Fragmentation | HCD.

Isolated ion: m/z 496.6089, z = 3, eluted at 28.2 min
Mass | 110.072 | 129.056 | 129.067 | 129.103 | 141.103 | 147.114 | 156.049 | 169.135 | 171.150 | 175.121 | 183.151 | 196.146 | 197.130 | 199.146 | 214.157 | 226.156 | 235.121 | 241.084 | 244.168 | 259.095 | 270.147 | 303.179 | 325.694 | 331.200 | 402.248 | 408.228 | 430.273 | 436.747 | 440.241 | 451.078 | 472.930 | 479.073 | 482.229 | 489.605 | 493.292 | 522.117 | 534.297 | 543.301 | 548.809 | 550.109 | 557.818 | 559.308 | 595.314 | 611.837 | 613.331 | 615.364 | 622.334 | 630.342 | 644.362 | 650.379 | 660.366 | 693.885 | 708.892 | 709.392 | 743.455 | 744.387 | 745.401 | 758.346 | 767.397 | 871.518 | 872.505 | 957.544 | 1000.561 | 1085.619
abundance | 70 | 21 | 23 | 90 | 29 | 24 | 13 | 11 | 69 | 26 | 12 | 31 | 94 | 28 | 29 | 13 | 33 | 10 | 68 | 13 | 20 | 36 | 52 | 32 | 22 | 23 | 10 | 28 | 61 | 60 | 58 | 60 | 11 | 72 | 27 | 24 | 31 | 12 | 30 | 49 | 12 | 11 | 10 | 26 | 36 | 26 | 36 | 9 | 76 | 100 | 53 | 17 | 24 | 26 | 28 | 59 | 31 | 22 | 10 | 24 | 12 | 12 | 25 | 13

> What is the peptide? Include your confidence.
APPHQGLHPIHQR
ID confidence: confident, 99%

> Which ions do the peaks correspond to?
| m/z | ion |
|---|---|
| 175.12 | y1 |
| 303.18 | y2 |
| 440.24 | y3 |
| 650.38 | y5 |
| 325.69 | y5(2+) |
| 957.54 | y8 |
| 1085.62 | y9 |
| 543.30 | y9(2+) |
| 611.84 | y10(2+) |
| 408.23 | y10(3+) |
| 660.37 | y11(2+) |
| 708.89 | y12(2+) |
| 472.93 | y12(3+) |
| 141.10 | a2 |
| 630.34 | int(PPHQGL) |
| 110.07 | imm(H) |
| 709.39 | y12(2+) M+1 |